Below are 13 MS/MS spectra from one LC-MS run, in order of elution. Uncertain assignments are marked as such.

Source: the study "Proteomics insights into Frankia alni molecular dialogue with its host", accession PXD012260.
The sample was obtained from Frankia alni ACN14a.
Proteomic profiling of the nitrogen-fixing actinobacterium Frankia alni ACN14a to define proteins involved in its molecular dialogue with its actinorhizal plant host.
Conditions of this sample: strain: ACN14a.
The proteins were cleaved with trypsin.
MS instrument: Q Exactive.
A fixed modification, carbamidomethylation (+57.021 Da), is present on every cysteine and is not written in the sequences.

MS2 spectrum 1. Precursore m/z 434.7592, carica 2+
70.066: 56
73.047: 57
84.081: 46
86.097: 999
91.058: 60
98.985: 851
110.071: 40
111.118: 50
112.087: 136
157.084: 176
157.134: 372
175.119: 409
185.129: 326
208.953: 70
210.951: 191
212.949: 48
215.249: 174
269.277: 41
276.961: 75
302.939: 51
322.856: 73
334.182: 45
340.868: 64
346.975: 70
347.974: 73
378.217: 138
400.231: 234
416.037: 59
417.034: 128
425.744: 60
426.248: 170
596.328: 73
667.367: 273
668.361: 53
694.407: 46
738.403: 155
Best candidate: IAAGRPQR
Reliability: 0.60
Also possible: other, 0.40
Interpreted peaks: 70.07 [imm P] | 86.10 [imm L/I] | 112.09 [imm R-17] | 157.13 [a2] | 175.12 [y1] | 185.13 [b2] | 334.18 [y6-17^2] | 378.22 [y7^2] | 400.23 [y3] | 426.25 [parent-17^2] | 596.33 [y5-17] | 667.37 [y6-17] | 694.41 [b7] | 738.40 [y7-17]

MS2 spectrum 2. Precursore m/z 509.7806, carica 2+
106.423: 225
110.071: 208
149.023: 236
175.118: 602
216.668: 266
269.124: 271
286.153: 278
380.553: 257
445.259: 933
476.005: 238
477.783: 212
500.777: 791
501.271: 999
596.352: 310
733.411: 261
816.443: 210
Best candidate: ERHPGGPLR
Reliability: 0.85
Also possible: other, 0.15
Interpreted peaks: 110.07 [imm H] | 175.12 [y1] | 269.12 [b2-17] | 286.15 [b2] | 445.26 [y8^2] | 500.78 [parent-18^2] | 501.27 [parent-17^2] | 596.35 [y6] | 733.41 [y7]

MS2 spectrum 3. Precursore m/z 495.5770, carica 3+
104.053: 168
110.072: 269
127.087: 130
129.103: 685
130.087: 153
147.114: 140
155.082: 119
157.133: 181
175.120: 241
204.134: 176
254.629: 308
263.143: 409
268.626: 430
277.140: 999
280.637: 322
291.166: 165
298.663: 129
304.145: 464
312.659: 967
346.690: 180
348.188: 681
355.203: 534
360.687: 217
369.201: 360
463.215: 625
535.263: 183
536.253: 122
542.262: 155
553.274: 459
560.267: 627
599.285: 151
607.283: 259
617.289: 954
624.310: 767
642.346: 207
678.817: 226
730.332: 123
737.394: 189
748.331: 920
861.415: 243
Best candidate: no reliable match

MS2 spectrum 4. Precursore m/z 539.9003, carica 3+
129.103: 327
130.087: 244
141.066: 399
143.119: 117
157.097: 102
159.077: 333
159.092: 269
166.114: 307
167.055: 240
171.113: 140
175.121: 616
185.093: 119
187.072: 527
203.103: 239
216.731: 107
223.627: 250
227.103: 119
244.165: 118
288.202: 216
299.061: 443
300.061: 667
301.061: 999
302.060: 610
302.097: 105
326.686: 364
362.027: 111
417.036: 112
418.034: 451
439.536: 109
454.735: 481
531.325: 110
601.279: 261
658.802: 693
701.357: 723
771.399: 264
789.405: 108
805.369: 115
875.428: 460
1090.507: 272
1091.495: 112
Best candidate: ADDPEADDEEVERK
Reliability: 0.90
Interpreted peaks: 129.10 [y1-18] | 130.09 [y1-17] | 159.08 [a2] | 187.07 [b2] | 302.10 [b3] | 439.54 [y11^3] | 531.33 [y4] | 601.28 [y10-18^2] | 658.80 [y11^2] | 771.40 [y6-18] | 789.41 [y6] | 1090.51 [y9]

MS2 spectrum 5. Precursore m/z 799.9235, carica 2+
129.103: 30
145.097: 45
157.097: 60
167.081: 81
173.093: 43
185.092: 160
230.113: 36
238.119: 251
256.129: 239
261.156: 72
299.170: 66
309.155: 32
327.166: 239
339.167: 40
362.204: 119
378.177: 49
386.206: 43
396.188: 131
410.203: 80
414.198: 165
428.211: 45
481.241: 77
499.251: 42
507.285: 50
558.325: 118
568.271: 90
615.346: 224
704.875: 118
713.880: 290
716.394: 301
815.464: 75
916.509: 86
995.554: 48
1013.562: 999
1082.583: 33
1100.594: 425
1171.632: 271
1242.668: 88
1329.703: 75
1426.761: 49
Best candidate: GPGPHPPVAHGSVPHR
Reliability: 0.50
Also possible: LNERHYGGLQGLNK, 0.15; other, 0.35
Interpreted peaks, assuming the first: 309.16 [b4] | 428.21 [b5-18] | 713.88 [y14-18^2] | 1426.76 [y14-18]

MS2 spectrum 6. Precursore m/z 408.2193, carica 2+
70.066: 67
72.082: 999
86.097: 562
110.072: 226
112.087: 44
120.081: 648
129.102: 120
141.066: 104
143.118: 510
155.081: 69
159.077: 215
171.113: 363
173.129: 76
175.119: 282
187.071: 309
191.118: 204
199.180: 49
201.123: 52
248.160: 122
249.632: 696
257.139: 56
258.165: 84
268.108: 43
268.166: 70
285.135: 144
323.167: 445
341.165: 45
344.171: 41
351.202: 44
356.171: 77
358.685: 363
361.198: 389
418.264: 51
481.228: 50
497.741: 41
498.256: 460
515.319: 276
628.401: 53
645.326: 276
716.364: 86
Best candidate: unassigned

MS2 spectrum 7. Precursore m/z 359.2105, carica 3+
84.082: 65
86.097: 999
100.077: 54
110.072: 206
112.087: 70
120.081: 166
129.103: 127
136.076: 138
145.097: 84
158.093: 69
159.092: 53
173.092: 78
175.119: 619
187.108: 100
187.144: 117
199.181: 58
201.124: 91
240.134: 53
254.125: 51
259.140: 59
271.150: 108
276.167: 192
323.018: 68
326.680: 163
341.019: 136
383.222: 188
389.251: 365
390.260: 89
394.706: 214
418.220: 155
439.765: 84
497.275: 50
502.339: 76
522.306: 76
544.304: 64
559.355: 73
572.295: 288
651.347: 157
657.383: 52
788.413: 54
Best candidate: SGATISTGLIR
Reliability: 0.35
Also possible: FRREVAAAR, 0.10; other, 0.55
Interpreted peaks, assuming the first: 86.10 [imm L/I] | 112.09 [imm R-17] | 158.09 [y1-17] | 175.12 [y1] | 559.36 [y5] | 788.41 [b9]
Likely also present: NRFPGIITR, 3+, precursor 358.55. Ions: 271.15 [b2] | 276.17 [y2] | 389.25 [y3] | 418.22 [b3] | 502.34 [y4] | 572.30 [b5]

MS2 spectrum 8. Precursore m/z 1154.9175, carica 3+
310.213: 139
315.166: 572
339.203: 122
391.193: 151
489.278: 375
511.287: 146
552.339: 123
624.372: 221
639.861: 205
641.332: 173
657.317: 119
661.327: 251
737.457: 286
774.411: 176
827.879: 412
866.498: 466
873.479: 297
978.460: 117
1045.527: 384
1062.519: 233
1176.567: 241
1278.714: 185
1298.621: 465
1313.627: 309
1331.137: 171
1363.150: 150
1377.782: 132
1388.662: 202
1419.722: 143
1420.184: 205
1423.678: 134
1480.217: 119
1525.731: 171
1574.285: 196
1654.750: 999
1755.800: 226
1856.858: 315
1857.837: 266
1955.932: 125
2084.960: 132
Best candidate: unknown

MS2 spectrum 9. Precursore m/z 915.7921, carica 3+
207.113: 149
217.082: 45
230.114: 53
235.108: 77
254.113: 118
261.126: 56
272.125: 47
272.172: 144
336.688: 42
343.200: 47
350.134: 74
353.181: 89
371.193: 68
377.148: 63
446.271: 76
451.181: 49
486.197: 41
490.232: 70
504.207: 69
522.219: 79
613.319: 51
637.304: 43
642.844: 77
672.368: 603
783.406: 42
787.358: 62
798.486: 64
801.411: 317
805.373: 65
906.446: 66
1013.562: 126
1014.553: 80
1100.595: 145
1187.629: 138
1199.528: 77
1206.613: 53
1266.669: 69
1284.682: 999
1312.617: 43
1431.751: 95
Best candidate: none found

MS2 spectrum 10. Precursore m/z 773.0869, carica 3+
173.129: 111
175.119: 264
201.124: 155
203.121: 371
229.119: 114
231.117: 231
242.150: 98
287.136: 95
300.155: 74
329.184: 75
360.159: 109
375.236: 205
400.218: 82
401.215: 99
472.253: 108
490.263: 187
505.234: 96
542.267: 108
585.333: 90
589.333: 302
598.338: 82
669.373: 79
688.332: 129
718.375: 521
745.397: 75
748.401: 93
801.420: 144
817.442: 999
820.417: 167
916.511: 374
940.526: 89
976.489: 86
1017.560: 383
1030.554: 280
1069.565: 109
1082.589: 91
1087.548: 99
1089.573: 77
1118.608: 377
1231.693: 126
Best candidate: RAVEAAFLAGELDLLYLAPER
Reliability: 0.80
Also possible: other, 0.20
Interpreted peaks: 175.12 [y1] | 287.14 [y2-17] | 401.22 [y3] | 472.25 [y4] | 585.33 [y5] | 598.34 [b6] | 745.40 [b7] | 748.40 [y6] | 1089.57 [y9]
Likely also present: MLDHIGVQAADVEASLAFYLR, 3+, precursor 773.73. Ions: 360.16 [b3] | 669.37 [y5] | 940.53 [y8] | 1069.57 [y9]

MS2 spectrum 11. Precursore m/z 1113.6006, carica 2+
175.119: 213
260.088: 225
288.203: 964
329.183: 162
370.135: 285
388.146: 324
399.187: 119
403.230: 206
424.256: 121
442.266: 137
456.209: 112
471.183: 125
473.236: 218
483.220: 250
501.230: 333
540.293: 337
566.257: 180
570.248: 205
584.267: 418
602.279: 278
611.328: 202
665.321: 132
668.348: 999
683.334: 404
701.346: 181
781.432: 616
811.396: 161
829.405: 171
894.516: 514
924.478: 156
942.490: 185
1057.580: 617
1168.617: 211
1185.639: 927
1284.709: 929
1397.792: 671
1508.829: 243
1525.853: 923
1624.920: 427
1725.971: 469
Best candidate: none found

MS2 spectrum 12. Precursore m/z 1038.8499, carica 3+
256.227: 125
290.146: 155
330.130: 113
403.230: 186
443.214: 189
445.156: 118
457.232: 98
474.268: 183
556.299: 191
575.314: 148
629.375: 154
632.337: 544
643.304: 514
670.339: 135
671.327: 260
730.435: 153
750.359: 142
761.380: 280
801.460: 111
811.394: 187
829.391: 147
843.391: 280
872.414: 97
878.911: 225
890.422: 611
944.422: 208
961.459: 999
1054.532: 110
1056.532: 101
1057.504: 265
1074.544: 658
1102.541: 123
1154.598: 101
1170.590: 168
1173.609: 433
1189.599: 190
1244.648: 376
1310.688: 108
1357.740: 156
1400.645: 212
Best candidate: VVEDLDGTDLLDDVDAALAVLAEEGTALDR as its M+1 isotope
Reliability: 0.90
Interpreted peaks: 290.15 [y2] | 330.13 [internal DDV] | 403.23 [y3] | 443.21 [b4] | 445.16 [internal DDVD] | 457.23 [internal VEDL] | 474.27 [y4] | 556.30 [b5] | 575.31 [y5] | 632.34 [y6] | 671.33 [b6] | 761.38 [y7] | 829.39 [b8] | 872.41 [y8-18] | 890.42 [y8] | 944.42 [b9] | 961.46 [y9] | 1056.53 [y10-18] | 1057.50 [b10] | 1074.54 [y10] | 1170.59 [b11] | 1173.61 [y11] | 1244.65 [y12] | 1357.74 [y13] | 1400.65 [b13]

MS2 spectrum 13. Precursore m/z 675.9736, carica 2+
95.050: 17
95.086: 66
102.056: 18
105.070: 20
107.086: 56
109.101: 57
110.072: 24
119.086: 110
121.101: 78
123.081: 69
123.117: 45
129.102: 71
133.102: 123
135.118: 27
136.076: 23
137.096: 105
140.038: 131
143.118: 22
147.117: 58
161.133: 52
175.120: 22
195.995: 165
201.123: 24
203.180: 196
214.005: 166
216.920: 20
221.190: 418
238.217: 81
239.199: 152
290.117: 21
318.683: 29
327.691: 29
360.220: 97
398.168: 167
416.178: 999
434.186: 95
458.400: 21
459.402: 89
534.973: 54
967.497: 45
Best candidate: none found